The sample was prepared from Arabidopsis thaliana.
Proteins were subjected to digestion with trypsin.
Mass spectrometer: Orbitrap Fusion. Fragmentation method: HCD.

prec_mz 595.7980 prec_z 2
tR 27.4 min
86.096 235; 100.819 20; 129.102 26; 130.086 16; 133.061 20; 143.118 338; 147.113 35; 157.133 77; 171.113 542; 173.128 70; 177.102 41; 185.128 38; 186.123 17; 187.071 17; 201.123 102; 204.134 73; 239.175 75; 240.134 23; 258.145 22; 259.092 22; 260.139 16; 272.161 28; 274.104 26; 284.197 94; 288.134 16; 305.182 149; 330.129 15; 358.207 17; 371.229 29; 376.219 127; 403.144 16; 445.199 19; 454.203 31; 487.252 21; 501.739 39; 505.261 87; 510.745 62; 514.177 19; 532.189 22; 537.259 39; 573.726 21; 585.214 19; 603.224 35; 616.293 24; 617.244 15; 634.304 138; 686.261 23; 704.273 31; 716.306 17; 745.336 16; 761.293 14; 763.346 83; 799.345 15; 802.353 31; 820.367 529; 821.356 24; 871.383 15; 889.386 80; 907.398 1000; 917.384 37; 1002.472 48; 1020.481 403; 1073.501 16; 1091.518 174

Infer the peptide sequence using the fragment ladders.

The uncharged mass of the precursor at m/z 595.7980 (2+) is 1189.581 Da.

Reading from the C-terminal end, the y series starts at water plus a proton (19.018):
y1 147.113: +128.095 = K
y2 204.134: +57.021 = G
y3 305.182: +101.048 = T
y4 376.219: +71.037 = A
y5 505.261: +129.042 = E
y6 634.304: +129.043 = E
y7 763.346: +129.042 = E
y8 820.367: +57.021 = G
y9 907.398: +87.031 = S
y10 1020.481: +113.083 = L/I
y11 1091.518: +71.037 = A
Delta mass, final y ion to intact peptide (MH+): 99.07 = V

The b-ion series, read from the N-terminus, with a start of 1.007 (one proton):
b2 171.113: +170.106 = a gap that fits A + V, or G + L/I (order open)
b3 284.197: +113.084 = L/I
b4 371.229: +87.032 = S

We match the spectrum to VALSGEEEATGK, calculated mass 1189.583 Da. The mass differences alone cannot distinguish L from I.

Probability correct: 99%
Peaks accounted for:
m/z 86.10: L/I immonium
m/z 129.10: y1-H2O
m/z 130.09: y1-NH3
m/z 143.12: a2
m/z 147.11: y1
m/z 157.13: internal AL-CO
m/z 171.11: b2
m/z 173.13: internal LS-CO
m/z 185.13: internal AL
m/z 186.12: y2-H2O
m/z 187.07: internal GE
m/z 201.12: internal LS
m/z 204.13: y2
m/z 240.13: internal LSG-H2O
m/z 258.15: internal LSG
m/z 259.09: internal EE
m/z 272.16: internal ALS
m/z 274.10: internal SGE
m/z 284.20: b3
m/z 305.18: y3
m/z 330.13: internal EEA
m/z 358.21: y4-H2O
m/z 371.23: b4
m/z 376.22: y4
m/z 403.14: internal SGEE
m/z 445.20: y9-H2O^2
m/z 454.20: y9^2
m/z 487.25: y5-H2O
m/z 501.74: y10-H2O^2
m/z 505.26: y5
m/z 510.75: y10^2
m/z 537.26: y11-H2O^2
m/z 616.29: y6-H2O
m/z 634.30: y6
m/z 745.34: y7-H2O
m/z 763.35: y7
m/z 802.35: y8-H2O
m/z 820.37: y8
m/z 889.39: y9-H2O
m/z 907.40: y9
m/z 1002.47: y10-H2O
m/z 1020.48: y10
m/z 1073.50: y11-H2O
m/z 1091.52: y11